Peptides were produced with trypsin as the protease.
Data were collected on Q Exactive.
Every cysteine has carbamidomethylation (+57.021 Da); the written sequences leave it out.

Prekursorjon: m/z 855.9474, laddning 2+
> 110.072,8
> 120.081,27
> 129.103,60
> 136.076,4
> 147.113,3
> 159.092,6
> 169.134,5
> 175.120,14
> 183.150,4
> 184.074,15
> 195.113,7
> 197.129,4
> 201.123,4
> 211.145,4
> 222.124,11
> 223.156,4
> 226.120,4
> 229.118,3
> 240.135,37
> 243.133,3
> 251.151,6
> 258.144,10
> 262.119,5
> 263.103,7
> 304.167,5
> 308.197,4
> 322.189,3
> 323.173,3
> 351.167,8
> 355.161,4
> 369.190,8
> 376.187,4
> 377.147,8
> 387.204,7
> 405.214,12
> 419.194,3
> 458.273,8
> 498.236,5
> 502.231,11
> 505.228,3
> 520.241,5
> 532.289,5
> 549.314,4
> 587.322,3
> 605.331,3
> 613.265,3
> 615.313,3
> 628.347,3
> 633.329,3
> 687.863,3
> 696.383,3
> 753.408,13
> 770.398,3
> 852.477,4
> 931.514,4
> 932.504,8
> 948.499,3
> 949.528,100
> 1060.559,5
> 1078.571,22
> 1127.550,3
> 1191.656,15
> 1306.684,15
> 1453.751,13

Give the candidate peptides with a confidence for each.
EKFDLEPVGFNLFR [high]

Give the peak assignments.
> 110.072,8 unassigned
> 120.081,27 F immonium
> 129.103,60 unassigned
> 136.076,4 unassigned
> 147.113,3 unassigned
> 159.092,6 unassigned
> 169.134,5 internal-PV-CO
> 175.120,14 y(1)
> 183.150,4 unassigned
> 184.074,15 unassigned
> 195.113,7 unassigned
> 197.129,4 internal-PV
> 201.123,4 internal-DL-CO
> 211.145,4 unassigned
> 222.124,11 unassigned
> 223.156,4 unassigned
> 226.120,4 unassigned
> 229.118,3 internal-DL
> 240.135,37 b(2)-H2O
> 243.133,3 internal-LE
> 251.151,6 unassigned
> 258.144,10 b(2)
> 262.119,5 internal-FN
> 263.103,7 internal-FD
> 304.167,5 internal-VGF
> 308.197,4 unassigned
> 322.189,3 y(2)
> 323.173,3 unassigned
> 351.167,8 unassigned
> 355.161,4 unassigned
> 369.190,8 unassigned
> 376.187,4 internal-FDL
> 377.147,8 unassigned
> 387.204,7 b(3)-H2O
> 405.214,12 b(3)
> 419.194,3 unassigned
> 458.273,8 unassigned
> 498.236,5 unassigned
> 502.231,11 b(4)-H2O
> 505.228,3 internal-FDLE
> 520.241,5 b(4)
> 532.289,5 y(4)-NH3
> 549.314,4 y(4)
> 587.322,3 y(10)-H2O²⁺
> 605.331,3 a(5)
> 613.265,3 unassigned
> 615.313,3 b(5)-H2O
> 628.347,3 internal-PVGFNL
> 633.329,3 b(5)
> 687.863,3 unassigned
> 696.383,3 y(5)
> 753.408,13 y(6)
> 770.398,3 unassigned
> 852.477,4 y(7)
> 931.514,4 unassigned
> 932.504,8 y(8)-NH3
> 948.499,3 unassigned
> 949.528,100 y(8)
> 1060.559,5 y(9)-H2O
> 1078.571,22 y(9)
> 1127.550,3 unassigned
> 1191.656,15 y(10)
> 1306.684,15 y(11)
> 1453.751,13 y(12)

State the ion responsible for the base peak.
m/z 949.528 represents y(8), namely the last 8 residues (PVGFNLFR), charge 1+.

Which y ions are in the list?
y1, y2, y4, y5, y6, y7, y8, y9, y10, y11 and y12.

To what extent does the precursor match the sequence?
Computed m/z 855.9461, giving +1.5 ppm error.